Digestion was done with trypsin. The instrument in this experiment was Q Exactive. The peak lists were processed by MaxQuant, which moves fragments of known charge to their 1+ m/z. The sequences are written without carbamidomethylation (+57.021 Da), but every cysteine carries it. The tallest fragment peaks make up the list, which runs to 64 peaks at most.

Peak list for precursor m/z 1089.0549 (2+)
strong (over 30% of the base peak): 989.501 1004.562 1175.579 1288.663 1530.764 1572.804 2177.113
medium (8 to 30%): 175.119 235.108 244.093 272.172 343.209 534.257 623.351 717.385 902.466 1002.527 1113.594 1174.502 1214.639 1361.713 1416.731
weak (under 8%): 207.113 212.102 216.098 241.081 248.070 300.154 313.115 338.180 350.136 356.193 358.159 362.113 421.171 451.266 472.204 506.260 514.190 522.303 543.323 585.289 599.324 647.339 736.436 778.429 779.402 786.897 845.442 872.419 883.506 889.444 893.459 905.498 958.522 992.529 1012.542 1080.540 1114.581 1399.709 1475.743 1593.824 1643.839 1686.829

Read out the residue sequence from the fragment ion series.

The 2+ precursor ion, m/z 1089.0549, has neutral mass 2176.095 Da.

The y ions, taken from the C-terminus, build up from water plus a proton (19.018):
y1 175.119: +156.101 = R
y2 272.172: +97.053 = P
y3 343.209: +71.037 = A
y5 543.323: +200.114 = a gap that may be L/I + S, or T + V (this step gives no order)
y7 717.385: +174.062 = tentatively S + S
y8 845.442: +128.057 = Q
y9 902.466: +57.024 = G
y10 989.501: +87.035 = S
y11 1175.579: +186.078 = W
y12 1288.663: +113.084 = L/I
y13 1416.731: +128.068 = Q
y14 1530.764: +114.033 = N
y15 1643.839: +113.075 = L/I
Gap from the last y ion to MH+: 533.26 = a stretch of undetermined residues

b series read N-terminus first; origin at a proton (1.007):
b2 235.108: +234.101 = a gap that may be A + Y, or F + S, or H + P (this step gives no order)
b 421.171: +186.063 = a gap that may be W, or A + D, or E + G (this step gives no order)
b 534.257: +113.086 = L/I
b 647.339: +113.082 = L/I
b 889.444: +242.105 = a gap that may be N + Q (this step gives no order)
b 1002.527: +113.083 = L/I

That gives [234.101 Da][186.063 Da]LLNQLWSGQ[174.062 Da][200.114 Da]APR; these steps do not settle the rest. I and L are not distinguished.

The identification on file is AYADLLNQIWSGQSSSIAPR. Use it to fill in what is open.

AY accounts for the 234.101 gap (calc. 234.100).
AD accounts for the 186.063 gap (calc. 186.064).
SS accounts for the 174.062 gap (calc. 174.064).
SI accounts for the 200.114 gap (calc. 200.116).
Calculated mass 2176.091 Da; observed 2176.095 Da.

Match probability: 0.99
Peak labels: y1 (175.119), a2 (207.113), int QS (216.098), b2 (235.108), y2 (272.172), int ADL (300.154), y3 (343.209), int YAD (350.136), int LNQ (356.193), b4 (421.171), a5 (506.260), b5 (534.257), y5 (543.323), b6 (647.339), y7 (717.385), y8 (845.442), b8-NH3 (872.419), b8 (889.444), y9 (902.466), y10 (989.501), b9 (1002.527), p-NH3²⁺ (1080.540), y11 (1175.579), y12 (1288.663), y13-NH3 (1399.709), y13 (1416.731), y14 (1530.764), y15 (1643.839)